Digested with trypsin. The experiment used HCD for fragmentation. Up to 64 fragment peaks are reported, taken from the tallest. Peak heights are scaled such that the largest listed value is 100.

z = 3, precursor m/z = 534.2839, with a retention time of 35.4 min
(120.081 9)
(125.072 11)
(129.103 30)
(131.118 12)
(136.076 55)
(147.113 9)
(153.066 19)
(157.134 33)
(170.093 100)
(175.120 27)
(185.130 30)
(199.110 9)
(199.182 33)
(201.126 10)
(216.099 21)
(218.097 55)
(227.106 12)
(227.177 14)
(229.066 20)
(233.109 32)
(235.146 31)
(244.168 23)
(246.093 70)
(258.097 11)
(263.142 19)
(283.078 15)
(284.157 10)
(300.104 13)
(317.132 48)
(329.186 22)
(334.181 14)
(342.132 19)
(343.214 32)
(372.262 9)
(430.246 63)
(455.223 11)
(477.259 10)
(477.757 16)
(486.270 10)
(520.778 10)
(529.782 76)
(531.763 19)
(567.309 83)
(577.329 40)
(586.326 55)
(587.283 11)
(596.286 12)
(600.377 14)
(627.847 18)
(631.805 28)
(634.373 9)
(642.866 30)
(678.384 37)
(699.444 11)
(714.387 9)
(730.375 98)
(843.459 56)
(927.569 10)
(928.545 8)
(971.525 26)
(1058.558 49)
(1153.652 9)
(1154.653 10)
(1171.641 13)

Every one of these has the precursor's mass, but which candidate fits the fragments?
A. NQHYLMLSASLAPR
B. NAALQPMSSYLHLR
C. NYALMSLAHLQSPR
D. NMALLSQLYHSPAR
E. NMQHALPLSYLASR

Answer: D
Matched b and y ion counts: 2 for A, 1 for B, 1 for C, 16 for D and 3 for E.

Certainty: 0.99
Ions assigned:
m/z 730.375: y6
m/z 567.309: y5
m/z 529.782: y9(2+)
m/z 246.093: b2
m/z 430.246: y4
m/z 843.459: y7
m/z 136.076: imm Y
m/z 218.097: a2
m/z 586.326: y10(2+)
m/z 1058.558: y9
m/z 317.132: b3
m/z 678.384: y12(2+)
m/z 199.182: internal LL-CO
m/z 157.134: internal AL-CO
m/z 343.214: y3
m/z 185.130: internal AL
m/z 642.866: y11(2+)
m/z 175.120: y1
m/z 971.525: y8
m/z 329.186: internal LSQ
m/z 216.099: internal SQ
m/z 229.066: b2-NH3
m/z 477.757: y8-NH3(2+)
m/z 227.177: internal LL
m/z 300.104: b3-NH3
m/z 1171.641: y10
m/z 486.270: y8(2+)
m/z 520.778: y9-H2O(2+)
m/z 477.259: y8-H2O(2+)
m/z 284.157: y5(2+)
m/z 201.126: internal LS